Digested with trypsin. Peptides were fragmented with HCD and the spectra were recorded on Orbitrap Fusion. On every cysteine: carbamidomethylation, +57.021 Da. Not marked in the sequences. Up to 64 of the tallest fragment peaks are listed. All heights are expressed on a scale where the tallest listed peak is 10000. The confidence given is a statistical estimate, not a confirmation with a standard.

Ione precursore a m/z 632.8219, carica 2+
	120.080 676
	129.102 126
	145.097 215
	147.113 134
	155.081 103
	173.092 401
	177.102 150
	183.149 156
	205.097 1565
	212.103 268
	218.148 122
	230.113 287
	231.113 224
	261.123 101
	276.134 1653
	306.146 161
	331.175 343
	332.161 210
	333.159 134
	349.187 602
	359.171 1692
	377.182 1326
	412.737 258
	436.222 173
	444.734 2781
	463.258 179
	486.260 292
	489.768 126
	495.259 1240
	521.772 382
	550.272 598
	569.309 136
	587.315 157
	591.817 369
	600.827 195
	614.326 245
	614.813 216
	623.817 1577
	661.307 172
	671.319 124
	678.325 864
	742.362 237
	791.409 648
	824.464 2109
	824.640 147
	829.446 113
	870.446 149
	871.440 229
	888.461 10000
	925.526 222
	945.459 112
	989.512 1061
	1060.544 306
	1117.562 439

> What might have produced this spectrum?
FGATPIQNM(+15.99)AAK
Conf.: very strong, 99%

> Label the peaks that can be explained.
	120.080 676 [immonium F]
	129.102 126 [y1-H2O]
	145.097 215 [int(AT-CO)]
	147.113 134 [y1]
	155.081 103 [int(AT-H2O)]
	173.092 401 [int(AT)]
	177.102 150 [a2]
	183.149 156 [unknown]
	205.097 1565 [b2]
	212.103 268 [int(GAT-H2O)]
	218.148 122 [y2]
	230.113 287 [int(GAT)]
	231.113 224 [unknown]
	261.123 101 [unknown]
	276.134 1653 [b3]
	306.146 161 [unknown]
	331.175 343 [unknown]
	332.161 210 [unknown]
	333.159 134 [unknown]
	349.187 602 [a4]
	359.171 1692 [b4-H2O]
	377.182 1326 [b4]
	412.737 258 [y8-CH4SO²⁺]
	436.222 173 [y4]
	444.734 2781 [y8²⁺]
	463.258 179 [y9-CH4SO²⁺]
	486.260 292 [unknown]
	489.768 126 [unknown]
	495.259 1240 [y9²⁺]
	521.772 382 [y10-H2O²⁺]
	550.272 598 [y5]
	569.309 136 [b6-H2O]
	587.315 157 [b6]
	591.817 369 [unknown]
	600.827 195 [precursor-CH4SO²⁺]
	614.326 245 [y6-CH4SO]
	614.813 216 [unknown]
	623.817 1577 [precursor-H2O²⁺]
	661.307 172 [unknown]
	671.319 124 [int(PIQNM(+15.99)A)]
	678.325 864 [y6]
	742.362 237 [unknown]
	791.409 648 [y7]
	824.464 2109 [y8-CH4SO]
	824.640 147 [unknown]
	829.446 113 [unknown]
	870.446 149 [unknown]
	871.440 229 [y8-NH3]
	888.461 10000 [y8]
	925.526 222 [unknown]
	945.459 112 [unknown]
	989.512 1061 [y9]
	1060.544 306 [y10]
	1117.562 439 [y11]